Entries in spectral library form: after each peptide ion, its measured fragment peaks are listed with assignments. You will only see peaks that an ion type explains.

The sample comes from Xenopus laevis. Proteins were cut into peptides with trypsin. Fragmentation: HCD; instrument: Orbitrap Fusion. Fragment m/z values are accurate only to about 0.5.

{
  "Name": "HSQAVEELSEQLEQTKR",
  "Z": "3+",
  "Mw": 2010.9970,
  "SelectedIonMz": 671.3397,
  "peaks": {"175.1": [38, "y_1"],"225.1": [31, "b_2"],"391.2": [21, "b_7++"],"404.2": [19, "y_3"],"424.1": [21, "b_4"],"532.3": [46, "y_4"],"559.7": [25, "y_9++"],"652.2": [57, "b_6"],"661.3": [70, "y_5"],"774.3": [80, "y_6"],"781.2": [100, "b_7"],"782.2": [28, "b_7 isotope"],"830.4": [25, "y_14++"],"885.5": [35, "y_7-NH3 or y_15-H2O++"],"894.4": [35, "b_8 or y_15++"],"902.5": [57, "y_7"],"938.0": [35, "y_16++"],"1013.4": [21, "y_8-H2O"],"1031.6": [28, "y_8"],"1032.6": [12, "y_8 isotope"],"1093.4": [14, "b_10-NH3"],"1101.5": [25, "y_9-NH3"],"1110.4": [16, "b_10"],"1118.5": [47, "y_9"],"1119.5": [35, "y_9 isotope"],"1238.5": [13, "b_11"],"1239.4": [11, "b_11 isotope"]}
}
Estimated confidence: 0.99